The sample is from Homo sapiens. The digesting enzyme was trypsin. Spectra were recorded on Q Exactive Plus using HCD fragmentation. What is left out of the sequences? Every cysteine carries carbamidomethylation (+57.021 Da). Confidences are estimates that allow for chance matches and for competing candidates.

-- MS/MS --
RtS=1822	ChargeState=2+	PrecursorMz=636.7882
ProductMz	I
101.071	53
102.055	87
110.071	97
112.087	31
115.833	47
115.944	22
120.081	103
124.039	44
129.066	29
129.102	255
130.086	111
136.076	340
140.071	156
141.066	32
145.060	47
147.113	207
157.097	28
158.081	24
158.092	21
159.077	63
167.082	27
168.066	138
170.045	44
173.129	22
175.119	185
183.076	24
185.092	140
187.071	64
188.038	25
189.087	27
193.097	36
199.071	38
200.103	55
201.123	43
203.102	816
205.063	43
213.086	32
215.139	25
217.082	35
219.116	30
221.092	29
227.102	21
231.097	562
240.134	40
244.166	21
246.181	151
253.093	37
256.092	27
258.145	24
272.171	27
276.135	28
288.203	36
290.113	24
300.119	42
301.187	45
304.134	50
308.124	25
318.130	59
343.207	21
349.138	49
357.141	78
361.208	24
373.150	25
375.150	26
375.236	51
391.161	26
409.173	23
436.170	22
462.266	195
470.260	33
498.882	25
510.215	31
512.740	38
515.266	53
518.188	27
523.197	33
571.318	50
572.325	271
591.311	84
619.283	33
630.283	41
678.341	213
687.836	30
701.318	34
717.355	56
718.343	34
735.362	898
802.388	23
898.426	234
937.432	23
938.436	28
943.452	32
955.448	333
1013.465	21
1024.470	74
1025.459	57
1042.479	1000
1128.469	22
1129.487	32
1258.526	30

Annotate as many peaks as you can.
[(102.055, "immonium E"), (112.087, "immonium R-NH3"), (136.076, "immonium Y"), (145.060, "internal SG"), (158.092, "y1-NH3+"), (173.129, "internal SL-CO"), (175.119, "y1+"), (189.087, "internal ES-CO"), (193.097, "internal GY-CO"), (199.071, "internal ES-H2O"), (201.123, "internal SL"), (203.102, "a2+"), (213.086, "b2-H2O+"), (217.082, "internal ES"), (221.092, "internal GY"), (231.097, "b2+"), (288.203, "y2+"), (290.113, "internal SGY-H2O"), (300.119, "b3-H2O+"), (308.124, "internal SGY"), (318.130, "b3+"), (357.141, "b4-H2O+"), (375.150, "b4+"), (375.236, "y3+"), (462.266, "y4+"), (512.740, "y10-H2O++"), (591.311, "y5+"), (678.341, "y6+"), (717.355, "y7-H2O+"), (718.343, "y7-NH3+"), (735.362, "y7+"), (898.426, "y8+"), (937.432, "y9-H2O+"), (955.448, "y9+"), (1024.470, "y10-H2O+"), (1025.459, "y10-NH3+"), (1042.479, "y10+")]

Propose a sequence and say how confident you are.
TESGYGSESSLR
Match probability: 99%
Runners-up: nothing close

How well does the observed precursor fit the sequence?
The error is -0.9 ppm relative to the theoretical m/z of 636.7888.